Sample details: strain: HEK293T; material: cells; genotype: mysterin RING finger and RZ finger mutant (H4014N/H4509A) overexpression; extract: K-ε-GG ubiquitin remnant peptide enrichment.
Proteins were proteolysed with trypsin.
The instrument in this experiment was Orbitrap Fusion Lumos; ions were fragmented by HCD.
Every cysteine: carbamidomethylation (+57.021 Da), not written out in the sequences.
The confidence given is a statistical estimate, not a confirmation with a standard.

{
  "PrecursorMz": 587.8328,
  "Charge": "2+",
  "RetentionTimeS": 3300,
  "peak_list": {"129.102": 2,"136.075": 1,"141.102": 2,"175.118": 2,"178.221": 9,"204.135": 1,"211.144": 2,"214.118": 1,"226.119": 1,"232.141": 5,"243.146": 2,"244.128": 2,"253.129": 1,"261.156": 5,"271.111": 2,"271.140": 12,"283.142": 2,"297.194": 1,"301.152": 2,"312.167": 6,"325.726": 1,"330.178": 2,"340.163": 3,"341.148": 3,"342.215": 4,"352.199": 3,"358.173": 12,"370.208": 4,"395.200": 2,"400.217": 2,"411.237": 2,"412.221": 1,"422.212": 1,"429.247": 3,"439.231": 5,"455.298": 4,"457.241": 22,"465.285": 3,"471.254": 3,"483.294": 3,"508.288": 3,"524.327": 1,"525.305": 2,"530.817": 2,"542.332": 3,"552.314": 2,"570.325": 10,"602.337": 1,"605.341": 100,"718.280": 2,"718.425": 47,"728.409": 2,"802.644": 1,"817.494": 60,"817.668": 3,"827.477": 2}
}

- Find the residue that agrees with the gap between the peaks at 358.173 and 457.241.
  The residue mass of valine (V) is 99.068, which matches the gap of 99.068.

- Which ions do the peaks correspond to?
  136.075 [imm. Y], 175.118 [y1], 211.144 [internal IP], 232.141 [y2], 330.178 [a2], 340.163 [b2-H2O], 341.148 [b2-NH3], 342.215 [internal K[+114.0429]V], 358.173 [b2], 395.200 [y3], 429.247 [a3], 439.231 [b3-H2O], 455.298 [internal K[+114.0429]VI], 457.241 [b3], 508.288 [y4], 542.332 [a4], 552.314 [b4-H2O], 570.325 [b4], 605.341 [y5], 718.425 [y6], 817.494 [y7]

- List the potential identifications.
  DK[+114.0429]VIPLYGR (almost certain)

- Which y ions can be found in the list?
  y1, y2, y3, y4, y5, y6 and y7.

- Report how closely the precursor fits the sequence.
  Calculated m/z 587.8326 implies an error of +0.4 ppm.

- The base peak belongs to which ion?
  m/z 605.341, ion y5, the last 5 residues (PLYGR), charge 1+.

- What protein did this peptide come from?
  E3 ubiquitin-protein ligase RNF185 (RNF185, Q96GF1), residues 86 to 94.